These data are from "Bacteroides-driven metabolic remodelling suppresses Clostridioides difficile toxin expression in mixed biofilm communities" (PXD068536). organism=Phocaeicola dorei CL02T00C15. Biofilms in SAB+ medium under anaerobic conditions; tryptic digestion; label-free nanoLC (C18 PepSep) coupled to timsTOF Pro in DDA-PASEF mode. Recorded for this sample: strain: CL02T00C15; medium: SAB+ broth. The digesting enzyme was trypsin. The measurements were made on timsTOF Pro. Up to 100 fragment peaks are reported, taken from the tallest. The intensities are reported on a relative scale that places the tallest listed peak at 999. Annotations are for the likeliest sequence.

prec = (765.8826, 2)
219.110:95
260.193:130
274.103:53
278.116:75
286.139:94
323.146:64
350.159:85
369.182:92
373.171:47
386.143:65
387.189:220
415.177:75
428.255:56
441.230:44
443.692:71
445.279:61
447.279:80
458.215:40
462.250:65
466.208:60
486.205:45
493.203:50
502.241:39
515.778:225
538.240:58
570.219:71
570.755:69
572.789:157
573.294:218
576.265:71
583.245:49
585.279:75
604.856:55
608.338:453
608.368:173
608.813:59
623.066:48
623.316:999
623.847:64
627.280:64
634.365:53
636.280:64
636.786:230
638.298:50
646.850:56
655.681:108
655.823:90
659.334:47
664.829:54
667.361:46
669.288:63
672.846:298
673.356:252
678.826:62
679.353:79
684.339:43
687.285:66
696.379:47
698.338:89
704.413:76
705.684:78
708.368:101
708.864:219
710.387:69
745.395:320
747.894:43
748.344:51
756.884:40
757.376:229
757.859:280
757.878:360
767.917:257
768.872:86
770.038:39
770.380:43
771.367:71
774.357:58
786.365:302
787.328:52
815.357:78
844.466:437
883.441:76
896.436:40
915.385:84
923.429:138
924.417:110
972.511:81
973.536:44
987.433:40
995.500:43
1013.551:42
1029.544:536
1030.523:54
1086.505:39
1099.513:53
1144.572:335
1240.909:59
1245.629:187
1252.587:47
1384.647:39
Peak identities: [(260.193, "y2"), (274.103, "internal TDG"), (286.139, "b3"), (369.182, "b4-H2O"), (373.171, "internal VTDG"), (387.189, "b4"), (428.255, "y4-NH3"), (445.279, "y4"), (486.205, "internal HYNA"), (572.789, "y10++"), (573.294, "y10++ iso1"), (608.338, "y5"), (623.316, "y11++"), (627.280, "b12-H2O++"), (636.280, "b12++"), (669.288, "b7-H2O"), (672.846, "y12++"), (687.285, "b7"), (708.368, "y13++"), (745.395, "y6"), (756.884, "precursor-H2O++"), (757.376, "precursor-NH3++"), (757.878, "precursor-NH3++ iso1"), (786.365, "b8"), (844.466, "y7"), (923.429, "b9"), (972.511, "y8"), (1029.544, "y9"), (1086.505, "b10"), (1144.572, "y10"), (1245.629, "y11"), (1384.647, "b13")]
Putative peptide: DAVTDGQVHYNAIK
Confidence: 99%
Elemental formula: C66H103N19O23
Mass error: +2.1 ppm
Intensity explained: 54%
Measured neutral mass: 1529.751 Da
Residues the ladder does not order: N11-A12